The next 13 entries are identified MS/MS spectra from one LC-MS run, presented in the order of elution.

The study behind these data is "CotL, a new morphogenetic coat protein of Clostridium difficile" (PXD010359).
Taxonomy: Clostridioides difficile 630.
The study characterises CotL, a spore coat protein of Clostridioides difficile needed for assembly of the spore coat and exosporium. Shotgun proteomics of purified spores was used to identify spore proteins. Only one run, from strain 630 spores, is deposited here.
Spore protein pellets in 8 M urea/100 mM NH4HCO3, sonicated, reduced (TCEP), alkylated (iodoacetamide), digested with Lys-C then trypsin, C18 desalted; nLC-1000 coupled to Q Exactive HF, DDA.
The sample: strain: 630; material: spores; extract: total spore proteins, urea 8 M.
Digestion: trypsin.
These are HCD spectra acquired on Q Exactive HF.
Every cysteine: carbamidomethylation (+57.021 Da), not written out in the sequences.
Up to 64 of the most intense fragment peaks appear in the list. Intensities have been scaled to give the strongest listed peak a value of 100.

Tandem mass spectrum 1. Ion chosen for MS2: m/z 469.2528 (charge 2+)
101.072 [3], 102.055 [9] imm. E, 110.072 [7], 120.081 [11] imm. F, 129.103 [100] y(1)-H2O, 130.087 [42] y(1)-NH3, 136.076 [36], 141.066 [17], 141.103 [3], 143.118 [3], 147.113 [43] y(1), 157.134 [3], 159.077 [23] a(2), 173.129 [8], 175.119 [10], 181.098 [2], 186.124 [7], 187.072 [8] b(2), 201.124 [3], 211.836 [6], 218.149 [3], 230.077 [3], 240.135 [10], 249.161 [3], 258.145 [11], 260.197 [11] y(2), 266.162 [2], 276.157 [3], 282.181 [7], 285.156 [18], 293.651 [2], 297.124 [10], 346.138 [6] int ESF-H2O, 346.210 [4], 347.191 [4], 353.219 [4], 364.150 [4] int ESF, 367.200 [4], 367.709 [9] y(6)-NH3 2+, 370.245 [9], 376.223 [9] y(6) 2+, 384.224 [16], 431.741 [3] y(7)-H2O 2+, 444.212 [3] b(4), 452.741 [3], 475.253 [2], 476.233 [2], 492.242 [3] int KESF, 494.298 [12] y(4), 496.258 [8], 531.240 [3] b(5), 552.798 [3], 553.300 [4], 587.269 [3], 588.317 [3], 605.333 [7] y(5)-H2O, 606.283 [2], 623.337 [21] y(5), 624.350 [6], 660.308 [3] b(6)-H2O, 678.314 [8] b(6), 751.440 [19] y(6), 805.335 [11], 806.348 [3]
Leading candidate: GEKESFLK (very high)
Mods: none; Precursor mass error: -0.6 ppm; Backbone bonds with an ion: 6 of 7; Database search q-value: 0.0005; Protein match: S1 RNA-binding domain-containing protein (CD630_01450, Q18CN4); Residues: 223-230; Species: Clostridioides difficile

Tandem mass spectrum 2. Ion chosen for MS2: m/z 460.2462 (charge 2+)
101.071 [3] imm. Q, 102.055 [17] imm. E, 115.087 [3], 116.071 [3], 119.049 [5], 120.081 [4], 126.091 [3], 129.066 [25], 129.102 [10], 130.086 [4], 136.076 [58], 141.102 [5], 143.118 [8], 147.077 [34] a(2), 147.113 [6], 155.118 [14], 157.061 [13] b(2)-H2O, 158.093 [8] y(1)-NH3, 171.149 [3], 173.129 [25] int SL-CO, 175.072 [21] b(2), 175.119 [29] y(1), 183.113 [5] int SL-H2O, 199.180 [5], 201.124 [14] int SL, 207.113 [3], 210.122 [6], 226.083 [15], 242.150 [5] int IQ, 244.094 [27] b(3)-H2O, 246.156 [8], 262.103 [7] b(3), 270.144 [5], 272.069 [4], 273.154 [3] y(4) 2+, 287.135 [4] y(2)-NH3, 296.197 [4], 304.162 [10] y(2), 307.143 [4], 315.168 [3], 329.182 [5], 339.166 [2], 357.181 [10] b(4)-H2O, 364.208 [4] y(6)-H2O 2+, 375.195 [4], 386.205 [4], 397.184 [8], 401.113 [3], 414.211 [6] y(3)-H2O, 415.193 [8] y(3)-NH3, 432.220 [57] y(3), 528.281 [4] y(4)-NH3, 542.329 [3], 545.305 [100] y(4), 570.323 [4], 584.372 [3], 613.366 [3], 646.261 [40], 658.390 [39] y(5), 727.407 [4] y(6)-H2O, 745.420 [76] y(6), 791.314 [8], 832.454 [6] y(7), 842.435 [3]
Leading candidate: SSSLIQER (very high)
Mods: none; Precursor mass error: +0.9 ppm; Backbone bonds with an ion: 7 of 7; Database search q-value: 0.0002; Protein match: Cellobiose-phosphate degrading protein (CD630_30880, Q184S6); Residues: 213-220; Species: Clostridioides difficile

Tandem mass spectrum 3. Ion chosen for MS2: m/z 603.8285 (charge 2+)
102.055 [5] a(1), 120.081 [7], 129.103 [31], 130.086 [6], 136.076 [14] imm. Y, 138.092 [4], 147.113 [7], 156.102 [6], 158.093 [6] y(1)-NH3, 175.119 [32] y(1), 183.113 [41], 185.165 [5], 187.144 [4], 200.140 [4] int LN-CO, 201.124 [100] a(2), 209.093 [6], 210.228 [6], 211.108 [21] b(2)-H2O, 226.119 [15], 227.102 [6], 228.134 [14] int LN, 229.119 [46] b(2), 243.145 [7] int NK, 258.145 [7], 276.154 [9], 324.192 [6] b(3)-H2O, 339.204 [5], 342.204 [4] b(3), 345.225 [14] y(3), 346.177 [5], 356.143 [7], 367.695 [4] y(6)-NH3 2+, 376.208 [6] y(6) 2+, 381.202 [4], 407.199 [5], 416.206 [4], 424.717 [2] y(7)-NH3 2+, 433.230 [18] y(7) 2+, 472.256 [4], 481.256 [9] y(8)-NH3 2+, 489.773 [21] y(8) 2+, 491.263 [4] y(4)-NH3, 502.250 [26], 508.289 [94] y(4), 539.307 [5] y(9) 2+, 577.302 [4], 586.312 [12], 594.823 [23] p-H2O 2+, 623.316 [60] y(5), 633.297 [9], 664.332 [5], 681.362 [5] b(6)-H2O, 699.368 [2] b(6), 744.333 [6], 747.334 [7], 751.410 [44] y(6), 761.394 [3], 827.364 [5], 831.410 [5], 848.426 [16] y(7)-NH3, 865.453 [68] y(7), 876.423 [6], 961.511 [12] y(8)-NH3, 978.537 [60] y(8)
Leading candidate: EVLNKDYGLR (very high)
Mods: none; Precursor mass error: +1.7 ppm; Backbone bonds with an ion: 8 of 9; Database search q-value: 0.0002; Protein match: Phosphate butyryltransferase (Phosphotransbutyrylase) (ptb1, Q189Q9); Residues: 108-117; Species: Clostridioides difficile

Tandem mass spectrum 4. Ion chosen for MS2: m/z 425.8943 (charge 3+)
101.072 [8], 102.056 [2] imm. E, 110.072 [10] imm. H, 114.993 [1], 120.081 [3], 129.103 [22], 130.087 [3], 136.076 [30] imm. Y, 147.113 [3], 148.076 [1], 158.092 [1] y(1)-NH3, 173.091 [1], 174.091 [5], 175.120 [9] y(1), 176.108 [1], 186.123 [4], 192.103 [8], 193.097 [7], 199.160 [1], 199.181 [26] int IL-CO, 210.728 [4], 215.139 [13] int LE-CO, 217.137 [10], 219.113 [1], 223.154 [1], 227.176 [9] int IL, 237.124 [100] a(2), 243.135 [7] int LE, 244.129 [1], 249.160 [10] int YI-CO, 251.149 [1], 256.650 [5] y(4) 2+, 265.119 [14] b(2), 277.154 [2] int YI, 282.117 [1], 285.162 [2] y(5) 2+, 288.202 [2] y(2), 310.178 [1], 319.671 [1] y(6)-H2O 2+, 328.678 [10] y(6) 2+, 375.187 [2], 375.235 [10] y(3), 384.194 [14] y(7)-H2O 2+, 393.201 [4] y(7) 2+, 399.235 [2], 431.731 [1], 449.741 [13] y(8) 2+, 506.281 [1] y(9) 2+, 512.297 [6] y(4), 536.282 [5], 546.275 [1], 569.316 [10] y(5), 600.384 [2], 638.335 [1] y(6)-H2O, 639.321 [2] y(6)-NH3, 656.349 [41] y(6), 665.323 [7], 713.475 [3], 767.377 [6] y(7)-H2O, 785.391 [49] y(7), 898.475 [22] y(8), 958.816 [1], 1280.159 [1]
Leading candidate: TYILESGHSIR (very high)
Mods: none; Precursor mass error: -0.6 ppm; Backbone bonds with an ion: 9 of 10; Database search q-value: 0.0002; Protein match: Transcriptional regulator, RmlC-type (CD630_11220, Q18AY1); Residues: 147-157; Species: Clostridioides difficile

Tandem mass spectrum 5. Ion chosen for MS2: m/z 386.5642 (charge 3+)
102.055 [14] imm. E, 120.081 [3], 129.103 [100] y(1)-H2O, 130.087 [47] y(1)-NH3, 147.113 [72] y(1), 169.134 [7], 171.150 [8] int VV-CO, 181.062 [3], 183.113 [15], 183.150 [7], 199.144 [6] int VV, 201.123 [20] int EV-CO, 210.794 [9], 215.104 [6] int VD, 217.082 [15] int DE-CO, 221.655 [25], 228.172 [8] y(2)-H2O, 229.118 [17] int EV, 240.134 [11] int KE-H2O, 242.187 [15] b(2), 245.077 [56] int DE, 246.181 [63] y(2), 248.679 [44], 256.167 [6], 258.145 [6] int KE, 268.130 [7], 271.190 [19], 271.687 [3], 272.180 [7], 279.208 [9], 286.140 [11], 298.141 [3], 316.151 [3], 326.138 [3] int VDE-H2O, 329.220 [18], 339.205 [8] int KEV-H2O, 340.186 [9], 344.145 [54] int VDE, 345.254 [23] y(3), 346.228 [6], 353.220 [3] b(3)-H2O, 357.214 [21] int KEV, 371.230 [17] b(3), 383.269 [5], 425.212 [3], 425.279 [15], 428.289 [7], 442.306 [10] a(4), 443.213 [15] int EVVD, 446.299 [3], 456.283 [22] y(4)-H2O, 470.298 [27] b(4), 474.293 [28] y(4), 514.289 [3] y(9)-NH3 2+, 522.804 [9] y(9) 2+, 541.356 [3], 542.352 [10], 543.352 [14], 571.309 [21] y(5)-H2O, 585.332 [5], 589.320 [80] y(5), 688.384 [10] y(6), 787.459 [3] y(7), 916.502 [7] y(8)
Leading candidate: IKEVVDEVVK (very high)
Mods: none; Precursor mass error: +0.4 ppm; Backbone bonds with an ion: 9 of 9; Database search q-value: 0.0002; Protein match: Class III stress response-related ATPase, AAA+ superfamily (clpC, Q18CA9); Residues: 266-275; Species: Clostridioides difficile

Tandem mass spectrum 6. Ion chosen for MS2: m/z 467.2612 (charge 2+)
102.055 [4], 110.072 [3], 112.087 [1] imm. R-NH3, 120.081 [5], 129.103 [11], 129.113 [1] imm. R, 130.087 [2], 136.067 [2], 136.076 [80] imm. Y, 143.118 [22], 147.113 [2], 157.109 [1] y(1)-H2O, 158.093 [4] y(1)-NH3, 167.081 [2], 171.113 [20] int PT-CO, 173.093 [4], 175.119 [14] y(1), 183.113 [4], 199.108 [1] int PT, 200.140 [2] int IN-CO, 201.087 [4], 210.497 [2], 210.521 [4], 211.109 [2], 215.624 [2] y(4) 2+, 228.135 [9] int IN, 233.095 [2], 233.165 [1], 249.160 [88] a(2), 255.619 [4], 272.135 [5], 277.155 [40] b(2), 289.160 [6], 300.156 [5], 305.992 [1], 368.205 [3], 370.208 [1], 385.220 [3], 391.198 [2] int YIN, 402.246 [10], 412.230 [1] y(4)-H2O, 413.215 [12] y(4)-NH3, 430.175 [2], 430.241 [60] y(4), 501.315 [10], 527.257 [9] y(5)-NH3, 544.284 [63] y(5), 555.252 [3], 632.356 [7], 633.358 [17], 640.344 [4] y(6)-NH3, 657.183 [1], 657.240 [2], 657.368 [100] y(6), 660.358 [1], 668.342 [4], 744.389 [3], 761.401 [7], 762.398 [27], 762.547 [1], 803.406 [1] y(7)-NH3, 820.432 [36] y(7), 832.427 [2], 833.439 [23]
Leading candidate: IYINPTGR (very high)
Mods: none; Precursor mass error: -0.1 ppm; Backbone bonds with an ion: 5 of 7; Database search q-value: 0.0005; Protein match: S-adenosylmethionine synthase (metK, Q18CL7); Residues: 234-241; Species: Clostridioides difficile

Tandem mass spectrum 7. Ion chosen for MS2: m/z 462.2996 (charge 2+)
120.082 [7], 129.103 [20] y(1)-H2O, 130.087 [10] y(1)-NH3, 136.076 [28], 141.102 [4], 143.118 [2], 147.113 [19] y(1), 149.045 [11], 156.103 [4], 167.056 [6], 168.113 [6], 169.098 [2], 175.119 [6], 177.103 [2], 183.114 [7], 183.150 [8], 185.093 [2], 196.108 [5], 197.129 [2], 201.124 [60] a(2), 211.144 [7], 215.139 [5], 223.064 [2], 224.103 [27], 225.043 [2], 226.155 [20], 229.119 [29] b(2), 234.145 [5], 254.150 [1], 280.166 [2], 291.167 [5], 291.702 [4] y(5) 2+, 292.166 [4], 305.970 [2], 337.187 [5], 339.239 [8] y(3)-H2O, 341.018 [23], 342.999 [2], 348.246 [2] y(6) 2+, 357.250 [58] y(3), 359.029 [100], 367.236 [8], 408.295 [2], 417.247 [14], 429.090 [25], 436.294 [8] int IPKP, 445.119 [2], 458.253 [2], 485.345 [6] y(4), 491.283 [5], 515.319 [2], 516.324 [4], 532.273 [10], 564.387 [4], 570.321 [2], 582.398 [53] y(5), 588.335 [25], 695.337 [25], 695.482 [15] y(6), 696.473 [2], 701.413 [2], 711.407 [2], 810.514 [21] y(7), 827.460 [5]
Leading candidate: IDIPKPIK (very high)
Mods: none; Precursor mass error: -0.5 ppm; Backbone bonds with an ion: 6 of 7; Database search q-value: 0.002; Protein match: Threonine synthase (thrC, Q185Q9); Residues: 458-465; Species: Clostridioides difficile

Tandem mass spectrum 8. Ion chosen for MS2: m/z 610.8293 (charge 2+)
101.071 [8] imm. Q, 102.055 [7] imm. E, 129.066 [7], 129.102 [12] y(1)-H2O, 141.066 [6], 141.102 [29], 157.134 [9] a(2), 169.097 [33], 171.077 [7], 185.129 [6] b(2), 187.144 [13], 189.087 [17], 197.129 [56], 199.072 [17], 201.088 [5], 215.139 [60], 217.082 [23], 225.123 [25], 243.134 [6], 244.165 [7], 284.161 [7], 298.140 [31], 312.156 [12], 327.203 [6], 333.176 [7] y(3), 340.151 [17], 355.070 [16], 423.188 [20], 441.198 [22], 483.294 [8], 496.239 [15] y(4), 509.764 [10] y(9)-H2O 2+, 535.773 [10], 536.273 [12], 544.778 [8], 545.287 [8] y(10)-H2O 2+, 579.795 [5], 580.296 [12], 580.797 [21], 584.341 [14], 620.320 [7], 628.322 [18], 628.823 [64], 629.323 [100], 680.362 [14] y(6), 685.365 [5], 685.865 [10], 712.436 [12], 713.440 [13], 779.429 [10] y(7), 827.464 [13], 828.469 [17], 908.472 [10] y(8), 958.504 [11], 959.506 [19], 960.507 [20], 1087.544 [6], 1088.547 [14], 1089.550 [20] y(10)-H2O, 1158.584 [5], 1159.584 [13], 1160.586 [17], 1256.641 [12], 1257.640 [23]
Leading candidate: LAQEVAIYADK (high)
Mods: none; Precursor mass error: -0.7 ppm; Backbone bonds with an ion: 6 of 10; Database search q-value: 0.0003; Protein match: Probable endoribonuclease YicC (CD630_25890, Q182S9); Residues: 207-217; Species: Clostridioides difficile

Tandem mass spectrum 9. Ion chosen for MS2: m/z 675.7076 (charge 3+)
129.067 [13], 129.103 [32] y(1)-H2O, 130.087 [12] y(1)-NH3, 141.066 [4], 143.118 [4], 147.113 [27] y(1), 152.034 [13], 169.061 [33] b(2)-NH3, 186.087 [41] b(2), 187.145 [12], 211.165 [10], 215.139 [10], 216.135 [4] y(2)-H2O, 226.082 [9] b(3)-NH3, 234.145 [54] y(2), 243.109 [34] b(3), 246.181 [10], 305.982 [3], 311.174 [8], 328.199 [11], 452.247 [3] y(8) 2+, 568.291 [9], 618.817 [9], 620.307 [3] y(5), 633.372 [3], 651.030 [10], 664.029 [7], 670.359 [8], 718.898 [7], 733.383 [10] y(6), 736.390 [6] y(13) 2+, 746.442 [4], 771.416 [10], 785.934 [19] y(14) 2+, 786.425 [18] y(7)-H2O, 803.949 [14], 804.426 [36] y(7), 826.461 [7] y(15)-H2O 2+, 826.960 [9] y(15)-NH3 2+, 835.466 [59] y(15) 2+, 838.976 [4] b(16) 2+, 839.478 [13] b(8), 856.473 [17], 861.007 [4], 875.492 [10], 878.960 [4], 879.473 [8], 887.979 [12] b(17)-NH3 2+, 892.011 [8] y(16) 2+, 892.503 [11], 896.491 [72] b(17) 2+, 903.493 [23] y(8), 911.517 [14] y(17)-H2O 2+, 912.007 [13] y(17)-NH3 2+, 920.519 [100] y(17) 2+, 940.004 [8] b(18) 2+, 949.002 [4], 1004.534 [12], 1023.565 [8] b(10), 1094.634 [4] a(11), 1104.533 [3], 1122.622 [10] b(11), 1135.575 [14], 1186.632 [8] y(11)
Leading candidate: GQGIVVREPSVVAIRDDSK (very high)
Mods: none; Precursor mass error: -0.2 ppm; Backbone bonds with an ion: 14 of 18; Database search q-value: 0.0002; Protein match: Cell shape-determining protein MreB (mreB2, Q18B05); Residues: 37-55; Species: Clostridioides difficile

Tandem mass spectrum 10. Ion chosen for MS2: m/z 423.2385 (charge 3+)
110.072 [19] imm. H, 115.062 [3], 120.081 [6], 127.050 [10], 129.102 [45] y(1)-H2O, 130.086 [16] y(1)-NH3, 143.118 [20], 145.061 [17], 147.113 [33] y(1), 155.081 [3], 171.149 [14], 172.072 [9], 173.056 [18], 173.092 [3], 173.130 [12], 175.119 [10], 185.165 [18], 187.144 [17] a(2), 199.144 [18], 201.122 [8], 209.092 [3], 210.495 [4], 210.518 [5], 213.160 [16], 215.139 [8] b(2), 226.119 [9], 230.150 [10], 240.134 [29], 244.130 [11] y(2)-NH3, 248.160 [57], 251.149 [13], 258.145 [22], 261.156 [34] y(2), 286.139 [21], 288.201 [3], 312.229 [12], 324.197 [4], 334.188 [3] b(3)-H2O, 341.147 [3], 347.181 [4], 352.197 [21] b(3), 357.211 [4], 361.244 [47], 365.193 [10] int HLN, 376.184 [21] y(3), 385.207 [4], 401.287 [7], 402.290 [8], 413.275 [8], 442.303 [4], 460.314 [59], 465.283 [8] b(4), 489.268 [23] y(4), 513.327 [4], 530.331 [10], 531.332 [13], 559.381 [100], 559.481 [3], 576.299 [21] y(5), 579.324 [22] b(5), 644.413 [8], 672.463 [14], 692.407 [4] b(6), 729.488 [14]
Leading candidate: TIHLNLSLDNK (very high)
Mods: none; Precursor mass error: +0.4 ppm; Backbone bonds with an ion: 9 of 10; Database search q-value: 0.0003; Protein match: NAD kinase (ppnK, Q18AP9); Residues: 134-144; Species: Clostridioides difficile

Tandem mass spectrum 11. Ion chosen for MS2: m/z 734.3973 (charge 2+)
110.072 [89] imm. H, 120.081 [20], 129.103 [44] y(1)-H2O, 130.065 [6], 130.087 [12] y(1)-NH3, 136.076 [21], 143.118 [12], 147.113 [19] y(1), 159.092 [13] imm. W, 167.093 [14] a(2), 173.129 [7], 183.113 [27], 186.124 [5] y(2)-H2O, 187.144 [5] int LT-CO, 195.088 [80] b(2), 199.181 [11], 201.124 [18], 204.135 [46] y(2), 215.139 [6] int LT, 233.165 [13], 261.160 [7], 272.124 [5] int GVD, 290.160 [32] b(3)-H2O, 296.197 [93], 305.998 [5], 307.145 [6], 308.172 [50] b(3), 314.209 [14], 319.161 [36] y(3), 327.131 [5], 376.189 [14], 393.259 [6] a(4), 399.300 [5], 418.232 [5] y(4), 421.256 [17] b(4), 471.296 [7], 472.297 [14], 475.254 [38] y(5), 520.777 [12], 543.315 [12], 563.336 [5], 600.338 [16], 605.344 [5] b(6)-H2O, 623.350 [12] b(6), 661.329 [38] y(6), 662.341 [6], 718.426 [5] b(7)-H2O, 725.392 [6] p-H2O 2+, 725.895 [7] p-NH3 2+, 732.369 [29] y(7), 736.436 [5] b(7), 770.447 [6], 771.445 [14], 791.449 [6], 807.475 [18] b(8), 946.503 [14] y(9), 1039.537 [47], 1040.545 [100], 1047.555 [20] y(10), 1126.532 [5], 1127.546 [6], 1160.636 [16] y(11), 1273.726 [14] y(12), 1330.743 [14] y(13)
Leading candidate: HGLLTTIAWGVDGK (high)
Mods: none; Precursor mass error: -5.5 ppm; Backbone bonds with an ion: 13 of 13; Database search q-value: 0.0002; Protein match: Glycerol kinase (glpK2, Q18BQ0); Residues: 284-297; Species: Clostridioides difficile
Probable second peptide in the scan: VTLIPGDGIGPEVAK, charge 2, m/z 733.42; its peaks: b(2) 201.12, b(3) 314.21, y(5) 543.32, y(6) 600.34, y(8) 770.45

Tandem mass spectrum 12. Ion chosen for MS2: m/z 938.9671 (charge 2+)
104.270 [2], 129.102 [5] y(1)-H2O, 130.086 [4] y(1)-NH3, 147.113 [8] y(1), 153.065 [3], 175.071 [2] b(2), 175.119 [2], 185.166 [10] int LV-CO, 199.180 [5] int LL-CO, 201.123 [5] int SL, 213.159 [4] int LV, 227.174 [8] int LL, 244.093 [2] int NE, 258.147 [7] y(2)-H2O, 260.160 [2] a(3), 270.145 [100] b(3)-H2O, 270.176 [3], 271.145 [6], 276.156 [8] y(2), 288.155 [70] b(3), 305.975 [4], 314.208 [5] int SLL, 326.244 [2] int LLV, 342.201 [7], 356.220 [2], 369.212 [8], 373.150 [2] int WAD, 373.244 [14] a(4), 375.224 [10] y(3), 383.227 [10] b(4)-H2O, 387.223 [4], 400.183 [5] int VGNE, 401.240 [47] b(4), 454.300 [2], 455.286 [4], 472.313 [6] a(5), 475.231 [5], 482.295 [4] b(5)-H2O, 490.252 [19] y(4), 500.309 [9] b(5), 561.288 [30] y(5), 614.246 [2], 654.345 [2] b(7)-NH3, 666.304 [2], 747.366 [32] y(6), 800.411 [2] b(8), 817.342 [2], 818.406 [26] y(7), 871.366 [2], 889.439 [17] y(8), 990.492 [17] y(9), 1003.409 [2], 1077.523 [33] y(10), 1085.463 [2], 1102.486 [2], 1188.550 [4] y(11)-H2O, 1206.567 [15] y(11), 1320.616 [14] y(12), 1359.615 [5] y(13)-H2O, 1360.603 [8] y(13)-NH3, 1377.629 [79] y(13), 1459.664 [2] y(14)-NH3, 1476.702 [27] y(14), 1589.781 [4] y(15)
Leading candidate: SSLLVGNESTAAWADVEK (very high)
Mods: none; Precursor mass error: -0.9 ppm; Backbone bonds with an ion: 16 of 17; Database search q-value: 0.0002; Protein match: DUF3787 domain-containing protein (CD630_22451, Q185C1); Residues: 19-36; Species: Clostridioides difficile

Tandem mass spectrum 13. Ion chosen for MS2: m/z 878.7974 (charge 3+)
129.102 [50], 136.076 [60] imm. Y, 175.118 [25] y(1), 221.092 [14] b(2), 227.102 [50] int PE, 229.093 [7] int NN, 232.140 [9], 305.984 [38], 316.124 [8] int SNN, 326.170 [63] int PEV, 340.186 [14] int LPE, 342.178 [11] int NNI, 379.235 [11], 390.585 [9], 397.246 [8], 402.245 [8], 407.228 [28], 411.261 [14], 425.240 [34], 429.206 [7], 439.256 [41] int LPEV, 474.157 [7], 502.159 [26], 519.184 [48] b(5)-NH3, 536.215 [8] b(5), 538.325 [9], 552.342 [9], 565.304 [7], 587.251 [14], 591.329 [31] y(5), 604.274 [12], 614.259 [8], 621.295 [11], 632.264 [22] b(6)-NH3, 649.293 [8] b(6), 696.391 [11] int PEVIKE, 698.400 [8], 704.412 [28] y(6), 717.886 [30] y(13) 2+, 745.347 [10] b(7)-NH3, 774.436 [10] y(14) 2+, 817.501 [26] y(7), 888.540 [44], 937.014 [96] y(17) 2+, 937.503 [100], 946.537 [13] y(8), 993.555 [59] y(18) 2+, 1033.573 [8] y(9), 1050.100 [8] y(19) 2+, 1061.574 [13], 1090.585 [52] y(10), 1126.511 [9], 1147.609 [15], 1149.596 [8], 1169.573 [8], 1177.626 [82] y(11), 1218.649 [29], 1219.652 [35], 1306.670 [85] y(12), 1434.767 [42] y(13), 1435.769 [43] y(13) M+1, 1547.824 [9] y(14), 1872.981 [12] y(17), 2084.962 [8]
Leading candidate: YGSNNILPEVIKESGSEIITMALR (very high)
Mods: none; Precursor mass error: -1.2 ppm; Backbone bonds with an ion: 15 of 23; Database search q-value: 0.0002; Protein match: Thiazole synthase (thiG, Q186R1); Residues: 22-45; Species: Clostridioides difficile